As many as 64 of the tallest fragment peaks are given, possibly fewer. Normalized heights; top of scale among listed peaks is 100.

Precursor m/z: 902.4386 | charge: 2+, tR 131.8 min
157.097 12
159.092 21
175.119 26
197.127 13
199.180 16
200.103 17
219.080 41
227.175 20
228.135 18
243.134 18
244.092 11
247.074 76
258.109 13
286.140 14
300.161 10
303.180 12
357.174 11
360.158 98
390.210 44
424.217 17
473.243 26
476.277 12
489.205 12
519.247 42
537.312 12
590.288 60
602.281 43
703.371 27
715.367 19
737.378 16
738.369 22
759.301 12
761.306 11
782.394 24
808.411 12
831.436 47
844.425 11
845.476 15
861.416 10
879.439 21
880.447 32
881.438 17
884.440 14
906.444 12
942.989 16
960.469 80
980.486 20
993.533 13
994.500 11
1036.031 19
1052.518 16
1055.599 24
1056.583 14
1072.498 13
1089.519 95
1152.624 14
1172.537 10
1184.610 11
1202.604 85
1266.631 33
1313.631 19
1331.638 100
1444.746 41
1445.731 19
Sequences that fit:
1. DMLLELEEQLAESQR (secure)
Modified residues: none; Explained intensity: 64%; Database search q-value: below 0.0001; Residues the ladder does not order: D1-M2
Peaks accounted for: 175.119 -> y(1), 199.180 -> internal LL-28, 219.080 -> a(2), 227.175 -> internal LL, 243.134 -> internal LE, 247.074 -> b(2), 258.109 -> internal EQ, 303.180 -> y(2), 360.158 -> b(3), 390.210 -> y(3), 473.243 -> b(4), 519.247 -> y(4), 590.288 -> y(5), 602.281 -> b(5), 703.371 -> y(6), 715.367 -> b(6), 831.436 -> y(7), 844.425 -> b(7), 960.469 -> y(8), 1072.498 -> y(9)-17, 1089.519 -> y(9), 1184.610 -> y(10)-18, 1202.604 -> y(10), 1313.631 -> y(11)-18, 1331.638 -> y(11), 1444.746 -> y(12)

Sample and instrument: The sample was taken from Cricetulus griseus. Experimental condition: strain: CHO-K1 (monoclonal antibody producing); material: cells; medium: SFM-II; treatment: 37 °C (no shift). The proteins were cleaved with trypsin. Note that the data were acquired on Orbitrap Eclipse with HCD fragmentation.